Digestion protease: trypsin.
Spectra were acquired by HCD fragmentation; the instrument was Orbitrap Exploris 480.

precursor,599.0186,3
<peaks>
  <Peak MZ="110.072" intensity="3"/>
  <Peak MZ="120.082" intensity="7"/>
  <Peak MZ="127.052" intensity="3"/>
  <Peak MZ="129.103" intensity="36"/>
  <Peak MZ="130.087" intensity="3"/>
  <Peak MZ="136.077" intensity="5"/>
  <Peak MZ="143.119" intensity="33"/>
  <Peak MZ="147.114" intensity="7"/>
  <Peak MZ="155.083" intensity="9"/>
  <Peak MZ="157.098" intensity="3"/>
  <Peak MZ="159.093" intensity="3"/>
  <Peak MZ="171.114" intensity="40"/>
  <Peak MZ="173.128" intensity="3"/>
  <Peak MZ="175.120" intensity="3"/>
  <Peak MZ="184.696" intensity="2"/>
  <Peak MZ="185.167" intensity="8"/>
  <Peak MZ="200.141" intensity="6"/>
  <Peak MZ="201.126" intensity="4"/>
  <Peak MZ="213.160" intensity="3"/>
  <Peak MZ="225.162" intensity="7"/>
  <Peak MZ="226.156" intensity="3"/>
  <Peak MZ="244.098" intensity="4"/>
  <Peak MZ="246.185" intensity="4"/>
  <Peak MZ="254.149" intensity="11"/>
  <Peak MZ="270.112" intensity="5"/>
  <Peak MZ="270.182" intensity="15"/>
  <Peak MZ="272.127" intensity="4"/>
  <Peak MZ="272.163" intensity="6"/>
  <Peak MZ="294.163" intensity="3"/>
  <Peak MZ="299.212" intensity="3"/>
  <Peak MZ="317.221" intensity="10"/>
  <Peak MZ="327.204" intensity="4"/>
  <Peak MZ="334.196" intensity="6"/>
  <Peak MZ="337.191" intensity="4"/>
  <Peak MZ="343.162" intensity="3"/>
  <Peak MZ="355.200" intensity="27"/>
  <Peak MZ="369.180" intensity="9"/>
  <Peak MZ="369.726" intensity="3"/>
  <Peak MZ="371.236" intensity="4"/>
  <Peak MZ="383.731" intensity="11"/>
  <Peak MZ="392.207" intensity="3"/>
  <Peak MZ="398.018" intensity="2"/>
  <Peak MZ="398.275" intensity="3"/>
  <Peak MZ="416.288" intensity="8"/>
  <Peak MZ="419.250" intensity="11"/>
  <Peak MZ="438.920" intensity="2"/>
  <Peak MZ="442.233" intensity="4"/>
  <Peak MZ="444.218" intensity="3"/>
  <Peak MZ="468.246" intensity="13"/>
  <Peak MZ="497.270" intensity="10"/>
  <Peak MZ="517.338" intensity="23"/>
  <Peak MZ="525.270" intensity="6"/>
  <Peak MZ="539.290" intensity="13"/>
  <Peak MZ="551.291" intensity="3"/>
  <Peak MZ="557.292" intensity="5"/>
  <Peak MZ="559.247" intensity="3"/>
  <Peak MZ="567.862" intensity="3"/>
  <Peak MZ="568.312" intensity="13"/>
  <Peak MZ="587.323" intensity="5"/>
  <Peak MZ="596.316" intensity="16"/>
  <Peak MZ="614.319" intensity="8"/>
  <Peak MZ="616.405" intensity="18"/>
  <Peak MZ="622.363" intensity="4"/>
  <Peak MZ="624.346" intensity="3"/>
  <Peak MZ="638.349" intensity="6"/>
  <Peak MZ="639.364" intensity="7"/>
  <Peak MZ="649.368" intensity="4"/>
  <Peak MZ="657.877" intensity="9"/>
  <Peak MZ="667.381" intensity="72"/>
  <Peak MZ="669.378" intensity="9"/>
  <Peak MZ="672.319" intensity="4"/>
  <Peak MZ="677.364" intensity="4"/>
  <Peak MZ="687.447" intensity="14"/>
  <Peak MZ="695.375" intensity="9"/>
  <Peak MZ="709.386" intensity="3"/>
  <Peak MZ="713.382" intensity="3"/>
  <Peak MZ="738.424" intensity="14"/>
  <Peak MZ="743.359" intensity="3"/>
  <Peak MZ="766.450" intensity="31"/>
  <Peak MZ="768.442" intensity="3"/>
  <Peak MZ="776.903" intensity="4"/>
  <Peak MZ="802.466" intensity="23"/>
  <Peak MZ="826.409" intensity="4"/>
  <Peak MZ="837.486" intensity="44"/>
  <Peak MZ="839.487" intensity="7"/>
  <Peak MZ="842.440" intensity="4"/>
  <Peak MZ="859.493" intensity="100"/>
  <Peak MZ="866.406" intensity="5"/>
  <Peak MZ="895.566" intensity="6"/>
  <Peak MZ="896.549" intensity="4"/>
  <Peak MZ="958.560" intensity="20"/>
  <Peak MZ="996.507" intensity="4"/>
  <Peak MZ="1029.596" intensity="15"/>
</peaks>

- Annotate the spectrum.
  129.103 y1-18, 130.087 y1-17, 143.119 a2, 147.114 y1, 155.083 int. PG, 157.098 int. VG, 171.114 b2, 173.128 int. VT-28, 200.141 int. AK, 201.126 int. VT, 226.156 int. KP, 246.185 y2, 254.149 int. AVT-18, 270.112 int. PGD, 270.182 int. VVA, 272.127 int. GDV, 272.163 int. AVT, 299.212 b3, 317.221 y3, 327.204 int. VAVG, 334.196 b7^2+, 343.162 int. AVGD, 369.180 int. PGDV, 383.731 b8^2+, 416.288 y4, 419.250 b9^2+, 468.246 int. PGDVV, 517.338 y5, 539.290 int. PGDVVA, 551.291 b6-17, 568.312 b6, 616.405 y6, 649.368 b7-18, 667.381 b7, 687.447 y7, 766.450 b8, 802.466 y8, 837.486 b9, 839.487 y18-18^2+, 859.493 y9, 958.560 y10, 1029.596 y11

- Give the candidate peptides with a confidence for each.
  VAKPGDVVAVGDAVTVAVK [99%]

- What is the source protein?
  30S ribosomal protein S1 (C3Y92_12240, A0A4P6HRL5, Solidesulfovibrio carbinolicus), residues 330 to 348.

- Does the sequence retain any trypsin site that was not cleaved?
  No missed cleavages.